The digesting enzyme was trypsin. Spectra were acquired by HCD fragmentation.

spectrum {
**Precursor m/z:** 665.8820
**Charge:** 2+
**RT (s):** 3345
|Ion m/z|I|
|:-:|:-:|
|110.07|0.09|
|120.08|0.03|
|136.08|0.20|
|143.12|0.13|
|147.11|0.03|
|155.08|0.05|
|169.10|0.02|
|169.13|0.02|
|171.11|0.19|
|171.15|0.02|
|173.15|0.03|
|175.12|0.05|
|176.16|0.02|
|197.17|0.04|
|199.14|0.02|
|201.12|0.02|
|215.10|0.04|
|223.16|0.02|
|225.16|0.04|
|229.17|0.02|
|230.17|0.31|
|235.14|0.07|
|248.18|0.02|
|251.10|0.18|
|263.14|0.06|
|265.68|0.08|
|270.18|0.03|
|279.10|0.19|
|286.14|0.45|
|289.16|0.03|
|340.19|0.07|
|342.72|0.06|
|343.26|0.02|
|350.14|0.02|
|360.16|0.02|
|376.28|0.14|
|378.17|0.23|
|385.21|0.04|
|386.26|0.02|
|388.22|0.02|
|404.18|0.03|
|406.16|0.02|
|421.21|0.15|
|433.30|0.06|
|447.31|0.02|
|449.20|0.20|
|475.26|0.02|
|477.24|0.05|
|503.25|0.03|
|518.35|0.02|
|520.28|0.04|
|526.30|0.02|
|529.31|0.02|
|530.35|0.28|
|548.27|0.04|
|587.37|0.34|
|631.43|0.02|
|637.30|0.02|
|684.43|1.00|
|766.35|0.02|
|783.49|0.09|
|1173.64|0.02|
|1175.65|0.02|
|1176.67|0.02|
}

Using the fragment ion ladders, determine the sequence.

Charge 2+ and m/z 665.8820 put the neutral mass of the precursor at 1329.749 Da.

From the C-terminus, the y series, with water plus one proton (19.018) as its origin:
y1 376.28: +357.26 = K(+229.16)
y2 433.30: +57.02 = G
y3 530.35: +97.05 = P
y4 587.37: +57.02 = G
y5 684.43: +97.06 = P
y6 783.49: +99.06 = V
Gap from the last y ion to MH+: 547.27 = a stretch that the mass alone does not identify

The b series goes from the N-terminus, and its starting value is a proton (1.007):
b2 171.11: +170.10 = a gap, perhaps A + V, or G + L/I
b3 286.14: +115.03 = D
b4 449.20: +163.06 = Y
b5 548.27: +99.07 = V

From these steps alone: <gap 170.10>DYVVPGPGK(tmt).

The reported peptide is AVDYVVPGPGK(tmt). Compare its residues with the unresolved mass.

AV weighs 170.106, for the gap of 170.10.
The peptide's calculated mass is 1329.750 Da.

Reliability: firm
Fragment annotation:
y1+: 376.28
y2+: 433.30
y3+: 530.35
y4+: 587.37
y5+: 684.43
y5++: 342.72
y6+: 783.49
b2+: 171.11
b3+: 286.14
b4+: 449.20
b5+: 548.27
a2+: 143.12
a4+: 421.21
a5+: 520.28
internal PG: 155.08
internal VV-CO: 171.15
internal VV: 199.14
internal VD: 215.10
internal YV-CO: 235.14
internal DY-CO: 251.10
internal YV: 263.14
internal DY: 279.10
internal VDY: 378.17
internal VDYV: 477.24
immonium Y: 136.08
intact tag: 230.17